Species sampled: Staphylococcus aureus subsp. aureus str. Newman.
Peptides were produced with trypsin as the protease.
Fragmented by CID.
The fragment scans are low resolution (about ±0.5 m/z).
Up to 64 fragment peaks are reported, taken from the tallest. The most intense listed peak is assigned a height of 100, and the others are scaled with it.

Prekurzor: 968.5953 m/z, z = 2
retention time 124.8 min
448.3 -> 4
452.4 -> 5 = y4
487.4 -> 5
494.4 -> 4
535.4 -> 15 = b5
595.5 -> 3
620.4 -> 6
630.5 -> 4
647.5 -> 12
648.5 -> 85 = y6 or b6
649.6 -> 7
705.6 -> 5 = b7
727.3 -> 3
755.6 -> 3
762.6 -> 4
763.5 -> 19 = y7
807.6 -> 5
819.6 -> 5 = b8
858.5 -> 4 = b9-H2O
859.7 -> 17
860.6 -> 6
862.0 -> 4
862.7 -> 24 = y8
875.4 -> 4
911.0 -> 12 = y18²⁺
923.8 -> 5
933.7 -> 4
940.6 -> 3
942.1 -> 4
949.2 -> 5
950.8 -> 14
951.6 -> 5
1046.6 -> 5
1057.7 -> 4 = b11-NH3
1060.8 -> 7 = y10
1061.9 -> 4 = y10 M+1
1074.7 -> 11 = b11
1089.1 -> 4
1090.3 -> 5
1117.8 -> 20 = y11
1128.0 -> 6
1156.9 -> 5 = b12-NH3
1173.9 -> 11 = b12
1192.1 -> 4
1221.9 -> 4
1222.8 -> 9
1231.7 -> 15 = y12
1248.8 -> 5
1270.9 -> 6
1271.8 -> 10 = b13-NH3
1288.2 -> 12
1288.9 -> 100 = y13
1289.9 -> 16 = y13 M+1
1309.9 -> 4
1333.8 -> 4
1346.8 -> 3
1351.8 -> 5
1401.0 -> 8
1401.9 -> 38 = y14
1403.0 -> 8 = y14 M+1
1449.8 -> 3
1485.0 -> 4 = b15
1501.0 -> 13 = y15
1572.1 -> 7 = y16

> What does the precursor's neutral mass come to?
1935.176 Da, the result of (m/z minus 1.00728) times 2.

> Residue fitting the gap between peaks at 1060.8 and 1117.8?
Observed difference: 57.0. Matching residue: glycine (G). Residue mass: 57.0.

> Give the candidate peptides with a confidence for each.
DK[Label:13C(6)15N(2)]LAVIGNGVVVDPVALLK[Label:13C(6)15N(2)]
Est. probability: 0.99
Not ruled out: none in contention

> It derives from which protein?
Adenylosuccinate synthetase (purA, P65884), residues 63 to 81.

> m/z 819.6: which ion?
m/z 819.6 represents b8, namely the first 8 residues (DKLAVIGN), charge 1+.